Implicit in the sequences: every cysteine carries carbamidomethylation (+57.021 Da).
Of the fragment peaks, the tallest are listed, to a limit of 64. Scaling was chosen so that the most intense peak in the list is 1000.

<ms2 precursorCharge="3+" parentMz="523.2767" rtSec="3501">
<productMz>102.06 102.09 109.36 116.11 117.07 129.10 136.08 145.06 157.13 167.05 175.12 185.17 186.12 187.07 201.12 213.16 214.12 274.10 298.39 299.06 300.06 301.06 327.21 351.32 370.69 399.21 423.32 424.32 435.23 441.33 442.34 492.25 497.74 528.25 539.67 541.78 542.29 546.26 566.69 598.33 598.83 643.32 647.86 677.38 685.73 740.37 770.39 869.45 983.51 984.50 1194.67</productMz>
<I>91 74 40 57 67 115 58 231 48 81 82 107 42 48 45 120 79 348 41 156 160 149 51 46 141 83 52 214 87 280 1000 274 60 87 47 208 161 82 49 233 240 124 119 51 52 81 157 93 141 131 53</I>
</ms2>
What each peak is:
- b3, 274.10
- y7^2, 492.25
- y9^2 isotope, 598.83
- y9^2, 598.33
- b2, 145.06
- y8^2, 541.78
- y5, 770.39
- y7, 983.51
- y10^2, 647.86
- y6, 869.45
- imm E, 102.06
- y6^2, 435.23
- y4, 528.25
- y3, 399.21
- y1, 175.12
- a2, 117.07
Potential peptides:
1) SGEVLVNVK(gg)EHSR [very strong, 99%]
Mods: a diglycine remnant of ubiquitin on K9
Molecular formula: C65H110N22O23
Monoisotopic mass: 1566.8114 Da
Explained intensity: 38%
Backbone bonds with an ion: 10 of 12
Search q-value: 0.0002

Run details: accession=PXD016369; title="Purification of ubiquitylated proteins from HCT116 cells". The specimen is from Homo sapiens. Conditions of this sample: strain: HCT116; material: cells; health: colon carcinoma; treatment: untreated; dose: 0 M; time: 0 min; extract: di-Gly peptide enrichment of TUBE-captured ubiquitylated proteins. Proteins were proteolysed with trypsin. The data come from Q Exactive.